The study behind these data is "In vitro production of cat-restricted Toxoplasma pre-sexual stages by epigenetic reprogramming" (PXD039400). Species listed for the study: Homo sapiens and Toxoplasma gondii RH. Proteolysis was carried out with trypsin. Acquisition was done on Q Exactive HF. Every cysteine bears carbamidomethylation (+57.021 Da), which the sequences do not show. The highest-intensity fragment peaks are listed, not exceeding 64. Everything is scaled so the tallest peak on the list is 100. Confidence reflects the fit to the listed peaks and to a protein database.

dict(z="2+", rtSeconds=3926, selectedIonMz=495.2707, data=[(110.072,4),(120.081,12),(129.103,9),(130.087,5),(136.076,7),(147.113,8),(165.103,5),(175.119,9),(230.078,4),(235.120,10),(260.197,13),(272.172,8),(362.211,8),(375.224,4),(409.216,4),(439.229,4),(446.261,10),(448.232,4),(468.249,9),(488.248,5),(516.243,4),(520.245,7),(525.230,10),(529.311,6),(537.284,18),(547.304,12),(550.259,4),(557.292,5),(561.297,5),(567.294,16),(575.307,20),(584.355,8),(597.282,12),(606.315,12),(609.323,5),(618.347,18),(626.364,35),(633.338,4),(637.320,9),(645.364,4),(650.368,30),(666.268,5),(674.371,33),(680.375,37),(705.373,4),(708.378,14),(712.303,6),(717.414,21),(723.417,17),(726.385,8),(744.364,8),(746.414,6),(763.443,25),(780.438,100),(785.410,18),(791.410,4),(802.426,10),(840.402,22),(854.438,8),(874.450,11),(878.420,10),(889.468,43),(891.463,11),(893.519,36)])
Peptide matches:
  (pyro)-QLKDEFVK (prob. 90%)
Modifications: cyclisation to pyroglutamate on the N-terminus
Elemental formula: C46H72N10O14
Theoretical neutral mass: 988.5229 Da
Error: +3.9 ppm
Matched intensity: 9%
Bond coverage: 5 of 7
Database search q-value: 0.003
From protein: DnaJ domain-containing protein (BN1205_044750, V4ZD10)
Location: 307-314
Order not fixed by the main ion series: Q1-K3
Peak assignments:
147.113 → y1
637.320 → y5
468.249 → b4
597.282 → b5
744.364 → b6
129.103 → y1-H2O
130.087 → y1-NH3
120.081 → immonium F
Probably co-isolated: FCLQYTR (2+, m/z 494.24): y1 175.119, y3 439.229, y4 567.294, y5 680.375, y6 840.402